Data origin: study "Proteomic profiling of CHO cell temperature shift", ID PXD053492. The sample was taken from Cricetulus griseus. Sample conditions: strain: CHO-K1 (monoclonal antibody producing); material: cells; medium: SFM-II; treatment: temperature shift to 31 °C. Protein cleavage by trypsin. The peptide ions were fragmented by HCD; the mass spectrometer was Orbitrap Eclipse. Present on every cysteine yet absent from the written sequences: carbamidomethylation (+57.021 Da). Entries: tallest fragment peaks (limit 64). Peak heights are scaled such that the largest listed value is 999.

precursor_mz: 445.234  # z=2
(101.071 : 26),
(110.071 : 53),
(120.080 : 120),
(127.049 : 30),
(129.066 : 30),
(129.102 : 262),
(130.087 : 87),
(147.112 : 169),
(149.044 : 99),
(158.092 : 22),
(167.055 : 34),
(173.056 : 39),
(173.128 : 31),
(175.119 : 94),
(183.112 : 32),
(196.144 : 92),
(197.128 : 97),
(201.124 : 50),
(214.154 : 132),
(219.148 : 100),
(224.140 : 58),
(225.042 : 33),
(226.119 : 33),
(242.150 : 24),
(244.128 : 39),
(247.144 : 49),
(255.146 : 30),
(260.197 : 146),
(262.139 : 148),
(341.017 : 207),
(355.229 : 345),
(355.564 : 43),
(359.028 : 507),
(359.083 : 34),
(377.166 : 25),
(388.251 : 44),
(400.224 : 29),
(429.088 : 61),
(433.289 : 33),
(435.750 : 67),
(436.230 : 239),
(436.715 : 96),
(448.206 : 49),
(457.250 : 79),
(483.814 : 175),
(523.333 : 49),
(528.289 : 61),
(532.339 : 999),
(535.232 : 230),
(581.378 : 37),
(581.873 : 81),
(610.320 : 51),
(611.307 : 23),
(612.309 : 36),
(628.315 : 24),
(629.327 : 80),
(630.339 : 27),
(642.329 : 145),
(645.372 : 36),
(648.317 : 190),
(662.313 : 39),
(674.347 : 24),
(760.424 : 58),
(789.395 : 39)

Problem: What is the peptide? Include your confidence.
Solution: QILSADDK
P(correct): 99%

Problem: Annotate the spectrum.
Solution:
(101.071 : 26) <a1>,
(110.071 : 53) <?>,
(120.080 : 120) <?>,
(127.049 : 30) <?>,
(129.066 : 30) <?>,
(129.102 : 262) <y1-18>,
(130.087 : 87) <y1-17>,
(147.112 : 169) <y1>,
(149.044 : 99) <?>,
(158.092 : 22) <?>,
(167.055 : 34) <?>,
(173.056 : 39) <?>,
(173.128 : 31) <?>,
(175.119 : 94) <?>,
(183.112 : 32) <?>,
(196.144 : 92) <?>,
(197.128 : 97) <?>,
(201.124 : 50) <?>,
(214.154 : 132) <a2>,
(219.148 : 100) <?>,
(224.140 : 58) <b2-18>,
(225.042 : 33) <?>,
(226.119 : 33) <?>,
(242.150 : 24) <b2>,
(244.128 : 39) <y2-18>,
(247.144 : 49) <?>,
(255.146 : 30) <?>,
(260.197 : 146) <?>,
(262.139 : 148) <y2>,
(341.017 : 207) <?>,
(355.229 : 345) <b3>,
(355.564 : 43) <?>,
(359.028 : 507) <?>,
(359.083 : 34) <?>,
(377.166 : 25) <y3>,
(388.251 : 44) <?>,
(400.224 : 29) <?>,
(429.088 : 61) <?>,
(433.289 : 33) <?>,
(435.750 : 67) <?>,
(436.230 : 239) <parent-18(2+)>,
(436.715 : 96) <parent-17(2+)>,
(448.206 : 49) <y4>,
(457.250 : 79) <?>,
(483.814 : 175) <?>,
(523.333 : 49) <?>,
(528.289 : 61) <?>,
(532.339 : 999) <?>,
(535.232 : 230) <y5>,
(581.378 : 37) <?>,
(581.873 : 81) <?>,
(610.320 : 51) <b6-18>,
(611.307 : 23) <b6-17>,
(612.309 : 36) <?>,
(628.315 : 24) <?>,
(629.327 : 80) <?>,
(630.339 : 27) <?>,
(642.329 : 145) <?>,
(645.372 : 36) <?>,
(648.317 : 190) <y6>,
(662.313 : 39) <?>,
(674.347 : 24) <?>,
(760.424 : 58) <?>,
(789.395 : 39) <?>
Likely co-fragmented peptide: VFNAGGAPR [z=2] - y1 175.12, b2 247.14, y5 457.25, y6 528.29, y7 642.33, y8 789.40